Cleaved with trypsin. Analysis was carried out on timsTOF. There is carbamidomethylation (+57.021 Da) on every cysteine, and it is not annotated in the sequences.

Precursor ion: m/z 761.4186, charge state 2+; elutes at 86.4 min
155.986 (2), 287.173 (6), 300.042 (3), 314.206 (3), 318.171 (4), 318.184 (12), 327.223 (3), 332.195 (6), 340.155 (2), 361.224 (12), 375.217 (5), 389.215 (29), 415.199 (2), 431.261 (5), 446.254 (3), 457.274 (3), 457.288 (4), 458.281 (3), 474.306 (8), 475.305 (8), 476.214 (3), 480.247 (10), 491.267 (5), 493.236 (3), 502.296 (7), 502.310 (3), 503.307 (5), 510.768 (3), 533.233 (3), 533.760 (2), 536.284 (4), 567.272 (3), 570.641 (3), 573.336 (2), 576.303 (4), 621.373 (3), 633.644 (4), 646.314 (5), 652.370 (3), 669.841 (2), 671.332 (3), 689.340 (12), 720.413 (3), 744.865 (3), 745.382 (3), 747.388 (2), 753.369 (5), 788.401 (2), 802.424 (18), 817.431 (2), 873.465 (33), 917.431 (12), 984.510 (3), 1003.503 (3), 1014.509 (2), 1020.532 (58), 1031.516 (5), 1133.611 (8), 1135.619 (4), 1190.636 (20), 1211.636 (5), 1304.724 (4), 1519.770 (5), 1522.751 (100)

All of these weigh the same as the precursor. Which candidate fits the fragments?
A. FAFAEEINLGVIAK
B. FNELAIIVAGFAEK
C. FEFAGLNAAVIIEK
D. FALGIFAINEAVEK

Answer: D
The b and y ion matches total 1 for A, 0 for B, 2 for C and 14 for D.

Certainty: 0.99
Matched peaks: 332.20 is b3; 361.22 is a4; 375.22 is y3; 389.22 is b4; 431.26 is internal-LGIF; 446.25 is y4; 474.31 is a5; 502.30 is b5; 510.77 is y9²⁺; 652.37 is y12²⁺; 671.33 is y6-H2O; 689.34 is y6; 720.41 is b7; 802.42 is y7; 873.47 is y8; 1003.50 is y9-NH3; 1020.53 is y9; 1133.61 is y10; 1190.64 is y11